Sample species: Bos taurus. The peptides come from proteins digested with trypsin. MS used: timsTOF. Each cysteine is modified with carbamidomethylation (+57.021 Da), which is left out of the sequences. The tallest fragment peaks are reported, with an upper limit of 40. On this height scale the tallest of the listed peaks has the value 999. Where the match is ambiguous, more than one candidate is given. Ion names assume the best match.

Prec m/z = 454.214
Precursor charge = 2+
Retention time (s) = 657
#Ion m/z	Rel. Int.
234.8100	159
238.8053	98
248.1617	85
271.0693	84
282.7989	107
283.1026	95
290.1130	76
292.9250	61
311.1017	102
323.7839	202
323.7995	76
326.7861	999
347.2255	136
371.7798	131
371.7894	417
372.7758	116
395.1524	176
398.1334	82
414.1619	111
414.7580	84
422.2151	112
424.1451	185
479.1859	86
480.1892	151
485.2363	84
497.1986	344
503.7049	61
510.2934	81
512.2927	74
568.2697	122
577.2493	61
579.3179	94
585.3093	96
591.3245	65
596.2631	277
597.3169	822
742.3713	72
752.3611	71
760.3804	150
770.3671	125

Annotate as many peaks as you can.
[(248.1617, "y2 +TK"), (347.2255, "y3 +V"), (510.2934, "y4 +Y"), (597.3169, "y5 +S"), (760.3804, "y6 +Y"), (311.1017, "b2 +M[Oxidation]Y"), (398.1334, "b3 +S"), (579.3179, "y5-H2O"), (742.3713, "y6-H2O"), (497.1986, "b4-CH4SO"), (596.2631, "b5-CH4SO"), (422.2151, "precursor-CH4SO++"), (414.1619, "int(YSY)")]

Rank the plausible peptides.
- M[Oxidation]YSYVTK, 0.99

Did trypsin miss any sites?
None present.

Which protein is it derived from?
S-formylglutathione hydrolase (ESD, Q08E20), residues 120 to 126.

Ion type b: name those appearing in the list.
b2 and b3.